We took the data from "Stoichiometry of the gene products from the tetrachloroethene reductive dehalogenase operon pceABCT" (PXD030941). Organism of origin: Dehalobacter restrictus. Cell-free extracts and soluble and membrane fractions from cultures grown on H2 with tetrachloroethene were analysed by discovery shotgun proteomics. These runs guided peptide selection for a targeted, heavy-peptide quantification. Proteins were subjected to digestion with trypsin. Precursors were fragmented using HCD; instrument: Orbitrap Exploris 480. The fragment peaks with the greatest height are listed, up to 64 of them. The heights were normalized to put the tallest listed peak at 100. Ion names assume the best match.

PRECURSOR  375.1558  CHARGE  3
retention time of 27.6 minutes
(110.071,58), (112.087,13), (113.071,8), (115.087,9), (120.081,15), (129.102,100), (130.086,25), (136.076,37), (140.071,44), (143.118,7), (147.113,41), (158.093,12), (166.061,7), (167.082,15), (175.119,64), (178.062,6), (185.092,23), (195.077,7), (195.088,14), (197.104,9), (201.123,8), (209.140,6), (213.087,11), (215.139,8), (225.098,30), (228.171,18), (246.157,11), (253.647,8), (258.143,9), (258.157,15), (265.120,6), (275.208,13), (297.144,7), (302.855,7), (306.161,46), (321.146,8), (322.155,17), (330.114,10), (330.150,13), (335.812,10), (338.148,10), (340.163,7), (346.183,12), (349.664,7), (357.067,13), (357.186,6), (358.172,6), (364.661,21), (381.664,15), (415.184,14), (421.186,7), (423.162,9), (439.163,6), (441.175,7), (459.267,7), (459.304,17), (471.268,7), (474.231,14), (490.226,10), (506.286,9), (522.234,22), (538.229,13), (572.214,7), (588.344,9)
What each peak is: 175.119 [y1], 306.161 [y2], 421.186 [y3], 522.234 [y4], 330.150 [y5^2], 158.093 [y1-17], 321.146 [y5-18^2], 364.661 [y6-18^2], 213.087 [b2-18], 538.229 [b5-64], 441.175 [int SHTD], 110.071 [immonium H], 112.087 [immonium R-17]
Suggested sequence: ETM(ox)SHTDMR
Match confidence: 0.65
Runners-up: ETMSHTDM(ox)R [0.30]
Too few site-determining ions to place the modification firmly.
Protein match: Aminotransferase class V-fold PLP-dependent enzyme (GQ588_14475, A0A857DK66)
Protein positions: 26-34
Protein's organism: Dehalobacter restrictus
Measured neutral mass: 1122.446 Da